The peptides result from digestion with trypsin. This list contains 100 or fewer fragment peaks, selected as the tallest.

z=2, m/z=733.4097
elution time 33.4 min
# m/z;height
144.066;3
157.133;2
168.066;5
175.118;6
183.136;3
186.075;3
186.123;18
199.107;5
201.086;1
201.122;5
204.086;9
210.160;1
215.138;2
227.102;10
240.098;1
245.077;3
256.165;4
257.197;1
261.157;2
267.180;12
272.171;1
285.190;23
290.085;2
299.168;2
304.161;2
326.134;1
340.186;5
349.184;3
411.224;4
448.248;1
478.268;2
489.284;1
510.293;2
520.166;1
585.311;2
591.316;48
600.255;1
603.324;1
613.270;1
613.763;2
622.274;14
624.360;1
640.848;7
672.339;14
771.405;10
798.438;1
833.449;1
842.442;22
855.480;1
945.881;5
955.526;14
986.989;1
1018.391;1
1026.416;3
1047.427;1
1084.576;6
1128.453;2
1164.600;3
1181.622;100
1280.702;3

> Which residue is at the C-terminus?
Arginine, R.

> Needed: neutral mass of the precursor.
The m/z less the proton mass (1.00728), all multiplied by 2, is 1464.805 Da.

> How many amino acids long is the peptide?
It has 14 residues.

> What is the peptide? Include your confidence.
GKVPEIAVSHVSSR (99%)

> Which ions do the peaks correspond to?
y1 (175.118), b2 (186.123), internal PE-CO (199.107), internal PE (227.102), a3 (257.197), b3-H2O (267.180), b3 (285.190), internal PEI (340.186), y3 (349.184), internal PEIA (411.224), y4 (448.248), y9++ (478.268), internal PEIAV (510.293), y5 (585.311), y11++ (591.316), b6 (624.360), y12++ (640.848), y6 (672.339), y7 (771.405), y8 (842.442), y9 (955.526), y10 (1084.576), y11-NH3 (1164.600), y11 (1181.622), y12 (1280.702)

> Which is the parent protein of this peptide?
Pumilio homolog 24 (APUM24, Q9LRZ3), residues 121 to 134; it is shared, with other genes numbering 1.

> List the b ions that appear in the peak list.
b2, b3 and b6.

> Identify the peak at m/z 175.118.
The ion y1 gives the peak at m/z 175.118; it corresponds to the last residue (R), charge 1+.

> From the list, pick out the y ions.
y1, y3, y4, y5, y6, y7, y8, y9, y10, y11 and y12.